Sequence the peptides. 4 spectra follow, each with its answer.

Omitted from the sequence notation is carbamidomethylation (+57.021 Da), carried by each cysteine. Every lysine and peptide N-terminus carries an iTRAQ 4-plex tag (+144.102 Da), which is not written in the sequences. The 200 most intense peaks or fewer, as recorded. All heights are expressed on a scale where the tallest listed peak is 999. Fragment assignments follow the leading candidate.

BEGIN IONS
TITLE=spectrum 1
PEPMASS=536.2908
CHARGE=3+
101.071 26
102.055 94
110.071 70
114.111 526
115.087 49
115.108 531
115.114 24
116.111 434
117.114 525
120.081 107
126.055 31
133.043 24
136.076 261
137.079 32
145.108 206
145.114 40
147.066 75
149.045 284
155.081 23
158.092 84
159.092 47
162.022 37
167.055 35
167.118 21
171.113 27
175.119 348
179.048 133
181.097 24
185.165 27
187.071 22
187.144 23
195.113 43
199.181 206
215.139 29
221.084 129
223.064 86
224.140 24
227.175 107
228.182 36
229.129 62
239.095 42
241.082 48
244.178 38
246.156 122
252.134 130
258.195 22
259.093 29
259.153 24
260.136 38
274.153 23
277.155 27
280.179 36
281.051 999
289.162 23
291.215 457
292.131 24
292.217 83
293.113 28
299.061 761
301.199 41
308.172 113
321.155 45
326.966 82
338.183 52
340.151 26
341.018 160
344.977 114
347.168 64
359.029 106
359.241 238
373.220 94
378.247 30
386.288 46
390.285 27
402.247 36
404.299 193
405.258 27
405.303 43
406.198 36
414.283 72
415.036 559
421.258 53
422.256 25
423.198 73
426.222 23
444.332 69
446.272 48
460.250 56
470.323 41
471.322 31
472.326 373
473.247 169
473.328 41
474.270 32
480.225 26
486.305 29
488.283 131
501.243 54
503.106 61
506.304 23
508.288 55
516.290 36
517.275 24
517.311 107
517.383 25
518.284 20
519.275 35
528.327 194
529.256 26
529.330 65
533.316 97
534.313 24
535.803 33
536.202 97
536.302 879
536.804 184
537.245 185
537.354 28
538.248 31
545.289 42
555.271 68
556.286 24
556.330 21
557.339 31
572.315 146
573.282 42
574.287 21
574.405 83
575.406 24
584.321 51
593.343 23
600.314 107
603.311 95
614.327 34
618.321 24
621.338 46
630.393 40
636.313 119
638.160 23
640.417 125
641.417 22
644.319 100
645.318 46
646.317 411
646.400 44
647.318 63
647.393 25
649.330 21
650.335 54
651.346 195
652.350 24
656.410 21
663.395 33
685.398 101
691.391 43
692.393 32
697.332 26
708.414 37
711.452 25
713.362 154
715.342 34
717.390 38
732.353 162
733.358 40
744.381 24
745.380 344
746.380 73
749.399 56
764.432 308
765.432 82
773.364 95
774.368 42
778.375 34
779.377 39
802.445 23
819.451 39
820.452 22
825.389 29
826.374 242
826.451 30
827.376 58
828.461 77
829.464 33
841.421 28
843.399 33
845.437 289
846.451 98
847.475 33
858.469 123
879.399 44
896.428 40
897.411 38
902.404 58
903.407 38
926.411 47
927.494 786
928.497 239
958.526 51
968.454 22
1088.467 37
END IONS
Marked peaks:
reporter: 115.108
reporter: 114.111
reporter: 117.114
reporter: 116.111
b5: 646.317
y1: 175.119
b6: 745.380
intact tag: 145.108
y5-CH4SO: 473.247
y6-CH4SO: 572.315
b7: 858.469
y6: 636.313
y7-CH4SO: 685.398
immonium E: 102.055
y1-NH3: 158.092
y3: 423.198
b6 M+1: 746.380
b2: 347.168
b5 M+1: 647.318
b3: 460.250
y7: 749.399
a6: 717.390
y4: 480.225
b4: 517.275
a5: 618.321
reporter: 115.114
Best hit: SDIGEVILVGGM[Oxidation]TR (prob. 90%)

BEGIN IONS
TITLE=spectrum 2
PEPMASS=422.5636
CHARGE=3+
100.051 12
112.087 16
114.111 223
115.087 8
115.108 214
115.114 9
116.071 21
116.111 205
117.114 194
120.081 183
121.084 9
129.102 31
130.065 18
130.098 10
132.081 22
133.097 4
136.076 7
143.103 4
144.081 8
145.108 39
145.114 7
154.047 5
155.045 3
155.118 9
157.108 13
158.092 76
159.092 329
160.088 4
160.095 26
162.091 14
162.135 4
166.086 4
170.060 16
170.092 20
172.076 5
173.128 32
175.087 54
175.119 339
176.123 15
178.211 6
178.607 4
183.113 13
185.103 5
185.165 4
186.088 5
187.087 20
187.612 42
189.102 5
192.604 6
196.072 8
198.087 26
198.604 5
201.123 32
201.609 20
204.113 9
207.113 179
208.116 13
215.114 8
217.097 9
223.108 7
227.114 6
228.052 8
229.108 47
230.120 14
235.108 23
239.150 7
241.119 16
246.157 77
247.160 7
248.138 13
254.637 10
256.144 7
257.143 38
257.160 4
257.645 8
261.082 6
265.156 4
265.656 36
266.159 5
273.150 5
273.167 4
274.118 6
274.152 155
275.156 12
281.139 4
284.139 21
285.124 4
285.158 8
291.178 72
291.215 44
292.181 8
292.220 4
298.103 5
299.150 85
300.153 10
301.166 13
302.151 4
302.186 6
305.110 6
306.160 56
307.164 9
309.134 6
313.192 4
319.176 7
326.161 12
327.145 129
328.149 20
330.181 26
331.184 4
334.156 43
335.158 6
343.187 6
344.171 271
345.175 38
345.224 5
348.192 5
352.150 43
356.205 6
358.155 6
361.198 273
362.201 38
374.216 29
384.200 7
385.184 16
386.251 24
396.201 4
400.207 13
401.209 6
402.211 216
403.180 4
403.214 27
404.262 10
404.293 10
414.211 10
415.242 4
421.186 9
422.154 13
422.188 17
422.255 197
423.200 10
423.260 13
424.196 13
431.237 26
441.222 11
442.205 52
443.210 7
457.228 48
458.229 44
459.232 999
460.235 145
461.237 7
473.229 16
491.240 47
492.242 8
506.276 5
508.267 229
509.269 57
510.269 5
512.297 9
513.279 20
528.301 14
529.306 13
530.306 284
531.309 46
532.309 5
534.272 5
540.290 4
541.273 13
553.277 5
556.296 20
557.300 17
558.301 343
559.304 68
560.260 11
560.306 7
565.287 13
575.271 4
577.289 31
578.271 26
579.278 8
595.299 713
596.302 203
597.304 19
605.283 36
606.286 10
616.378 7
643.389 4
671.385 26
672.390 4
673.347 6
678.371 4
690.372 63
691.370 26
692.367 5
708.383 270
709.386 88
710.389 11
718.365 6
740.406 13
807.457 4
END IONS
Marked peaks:
b3: 459.232
y4: 595.299
b4: 558.301
y1: 175.119
immonium W: 159.092
a4: 530.306
y2: 361.198
y2-NH3: 344.171
y5: 708.383
y3: 508.267
reporter: 114.111
b2: 402.211
reporter: 115.108
reporter: 116.111
y4 M+1: 596.302
reporter: 117.114
immonium F: 120.081
int(SF-CO): 207.113
b1: 274.152
b3 M+1: 460.235
y5 M+1: 709.386
a1: 246.157
y1-NH3: 158.092
b4 M+1: 559.304
y5-H2O: 690.372
y3 M+1: 509.269
int(FW-CO): 306.160
b3-NH3: 442.205
y3-NH3: 491.240
a4 M+1: 531.309
int(FW): 334.156
intact tag: 145.108
y2 M+1: 362.201
y2-NH3 M+1: 345.175
int(LS-CO): 173.128
int(LS): 201.123
y4-H2O: 577.289
a2: 374.216
b2 M+1: 403.214
y4-NH3: 578.271
int(LSF-H2O): 330.181
immonium W M+1: 160.095
y5-H2O M+1: 691.370
a3: 431.237
b5: 671.385
int(SF): 235.108
y4 M+2: 597.304
immonium R-NH3: 112.087
b2-NH3: 385.184
y1 M+1: 176.123
y1-H2O: 157.108
b6-H2O: 740.406
int(SF-CO) M+1: 208.116
b4-NH3: 541.273
int(LS-H2O): 183.113
b1 M+1: 275.156
b3-H2O: 441.222
y5 M+2: 710.389
y3^2+: 254.637
int(SFW): 421.186
int(SF-H2O): 217.097
reporter: 115.114
immonium F M+1: 121.084
int(FW-CO) M+1: 307.164
int(QGV): 285.158
y3-NH3 M+1: 492.242
y4-NH3 M+1: 579.278
a1 M+1: 247.160
b3 M+2: 461.237
b4 M+2: 560.306
b3-NH3 M+1: 443.210
b2-H2O: 384.200
int(FW) M+1: 335.158
y2-H2O: 343.187
int(QG): 186.088
a4 M+2: 532.309
y5-H2O M+2: 692.367
int(LSF): 348.192
y3 M+2: 510.269
int(LSFW): 534.272
b4-H2O: 540.290
int(LSF-H2O) M+1: 331.184
a5: 643.389
y6: 807.457
b5 M+1: 672.390
int(SFW-H2O): 403.180
Best hit: EQGVLSFWR (prob. 99%)

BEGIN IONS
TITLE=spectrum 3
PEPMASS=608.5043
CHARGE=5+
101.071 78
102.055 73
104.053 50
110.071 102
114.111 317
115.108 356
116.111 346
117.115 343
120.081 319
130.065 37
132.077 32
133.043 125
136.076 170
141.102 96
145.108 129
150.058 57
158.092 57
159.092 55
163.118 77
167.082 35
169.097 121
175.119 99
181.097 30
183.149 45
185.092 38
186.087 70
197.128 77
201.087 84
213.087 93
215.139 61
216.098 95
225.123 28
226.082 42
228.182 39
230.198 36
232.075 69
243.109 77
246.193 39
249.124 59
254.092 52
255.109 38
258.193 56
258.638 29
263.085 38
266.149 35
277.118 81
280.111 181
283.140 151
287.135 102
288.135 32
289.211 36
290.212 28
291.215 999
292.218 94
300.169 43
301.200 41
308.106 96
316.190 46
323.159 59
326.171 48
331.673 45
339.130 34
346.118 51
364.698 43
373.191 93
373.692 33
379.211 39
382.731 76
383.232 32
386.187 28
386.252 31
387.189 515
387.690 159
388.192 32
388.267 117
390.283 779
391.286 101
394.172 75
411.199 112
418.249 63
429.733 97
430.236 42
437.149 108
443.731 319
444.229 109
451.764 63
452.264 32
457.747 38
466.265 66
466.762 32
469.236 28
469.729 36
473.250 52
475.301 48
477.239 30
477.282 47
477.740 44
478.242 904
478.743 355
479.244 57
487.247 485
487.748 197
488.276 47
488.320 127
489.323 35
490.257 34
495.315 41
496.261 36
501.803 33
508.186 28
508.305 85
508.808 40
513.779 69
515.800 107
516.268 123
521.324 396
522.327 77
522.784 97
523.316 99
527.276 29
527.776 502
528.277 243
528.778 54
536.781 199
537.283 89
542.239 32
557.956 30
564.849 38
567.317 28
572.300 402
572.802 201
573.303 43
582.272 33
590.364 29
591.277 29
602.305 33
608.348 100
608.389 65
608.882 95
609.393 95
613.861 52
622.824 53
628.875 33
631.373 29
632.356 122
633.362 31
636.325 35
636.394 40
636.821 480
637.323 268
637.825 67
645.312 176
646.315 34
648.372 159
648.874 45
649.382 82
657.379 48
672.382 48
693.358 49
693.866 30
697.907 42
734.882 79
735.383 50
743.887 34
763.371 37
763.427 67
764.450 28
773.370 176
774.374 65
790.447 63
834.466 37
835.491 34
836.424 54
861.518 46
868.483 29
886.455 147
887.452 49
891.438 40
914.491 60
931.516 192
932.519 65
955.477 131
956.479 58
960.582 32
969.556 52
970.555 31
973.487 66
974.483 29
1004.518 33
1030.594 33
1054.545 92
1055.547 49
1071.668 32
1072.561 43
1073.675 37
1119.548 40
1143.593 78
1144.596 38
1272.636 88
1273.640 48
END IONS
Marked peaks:
y1: 291.215
b7-H2O^2+: 478.242
y2: 390.283
b5^2+: 387.189
b8-H2O^2+: 527.776
b7^2+: 487.247
b10^2+: 636.821
b9^2+: 572.300
y3: 521.324
reporter: 115.108
b7-H2O^2+ M+1: 478.743
reporter: 116.111
reporter: 117.115
immonium F: 120.081
b6^2+: 443.731
reporter: 114.111
b10^2+ M+1: 637.323
b8-H2O^2+ M+1: 528.277
b9^2+ M+1: 572.802
b8^2+: 536.781
b7^2+ M+1: 487.748
y7: 931.516
int(CF-CO): 280.111
b4: 645.312
b5: 773.370
immonium Y: 136.076
b5^2+ M+1: 387.690
int(PAN): 283.140
b6: 886.455
b7-H2O: 955.477
intact tag: 145.108
immonium C(cam): 133.043
b3: 516.268
y4-NH3: 632.356
int(PA): 169.097
int(PANQ): 411.199
b6^2+ M+1: 444.229
int(CFE): 437.149
immonium H: 110.071
int(TNA): 287.135
y2 M+1: 391.286
int(CF): 308.106
int(PA-CO): 141.102
int(TN): 216.098
y1 M+1: 292.218
b8-H2O: 1054.545
b8^2+ M+1: 537.283
b10: 1272.636
int(AE): 201.087
int(FE): 277.118
b12-H2O^2+: 734.882
b9: 1143.593
immonium Q: 101.071
y3 M+1: 522.327
int(NQ): 243.109
int(IT-H2O): 197.128
immonium E: 102.055
int(NA): 186.087
int(AC): 232.075
b10^2+ M+2: 637.825
y5: 763.427
y7^2+: 466.265
b7: 973.487
y7 M+1: 932.519
b5 M+1: 774.374
int(IT): 215.139
y7-NH3: 914.491
b4^2+: 323.159
int(FE-CO): 249.124
b7-H2O M+1: 956.479
int(NA-CO): 158.092
b7-H2O^2+ M+2: 479.244
b8-H2O^2+ M+2: 528.778
b14^2+: 836.424
int(NAC): 346.118
immonium M: 104.053
b12-H2O^2+ M+1: 735.383
b6 M+1: 887.452
b11^2+: 693.358
b8-H2O M+1: 1055.547
b10 M+1: 1273.640
a3: 488.276
b9^2+ M+2: 573.303
b8: 1072.561
b2: 379.211
b9 M+1: 1144.596
y7-NH3^2+: 457.747
y6: 834.466
b12^2+: 743.887
b4 M+1: 646.315
y7^2+ M+1: 466.762
int(PANQM): 542.239
b5^2+ M+2: 388.192
y4-NH3 M+1: 633.362
b11^2+ M+1: 693.866
b7 M+1: 974.483
b3^2+: 258.638
y4-H2O: 631.373
int(ACFE): 508.186
Best hit: AYHEQLSVAEITNACFEPANQMVK (prob. 99%)

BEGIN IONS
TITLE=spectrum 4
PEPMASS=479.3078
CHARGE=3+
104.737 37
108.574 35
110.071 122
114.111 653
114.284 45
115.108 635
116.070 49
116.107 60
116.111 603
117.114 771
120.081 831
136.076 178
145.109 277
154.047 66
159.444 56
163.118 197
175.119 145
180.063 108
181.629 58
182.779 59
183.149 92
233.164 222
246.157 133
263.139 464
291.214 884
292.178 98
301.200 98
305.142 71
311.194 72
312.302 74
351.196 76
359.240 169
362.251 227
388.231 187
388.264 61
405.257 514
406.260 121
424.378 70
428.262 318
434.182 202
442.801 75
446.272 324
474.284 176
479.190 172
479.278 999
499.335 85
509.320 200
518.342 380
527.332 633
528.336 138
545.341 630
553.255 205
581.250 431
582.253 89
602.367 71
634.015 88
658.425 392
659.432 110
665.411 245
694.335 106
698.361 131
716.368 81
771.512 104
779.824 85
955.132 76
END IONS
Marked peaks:
y1: 291.214
immonium F: 120.081
reporter: 117.114
reporter: 114.111
reporter: 115.108
b4-H2O: 527.332
b4: 545.341
reporter: 116.111
y2: 405.257
b5: 658.425
y3: 518.342
b3: 446.272
b3-H2O: 428.262
intact tag: 145.109
y4: 665.411
y2-NH3: 388.231
b2: 359.240
b4-H2O M+1: 528.336
b1: 246.157
y2 M+1: 406.260
b5 M+1: 659.432
b6: 771.512
reporter: 116.107
Best hit: TISVILFLNK (prob. 99%)

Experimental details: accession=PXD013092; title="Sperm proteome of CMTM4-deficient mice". The sample comes from Mus musculus. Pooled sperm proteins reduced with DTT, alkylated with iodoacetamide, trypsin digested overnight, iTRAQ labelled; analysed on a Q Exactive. Conditions of this sample: material: sperm; itraq mix: Cmtm4 knockout and wild type. The enzyme used for digestion was trypsin. Measurements were performed with Q Exactive as the instrument.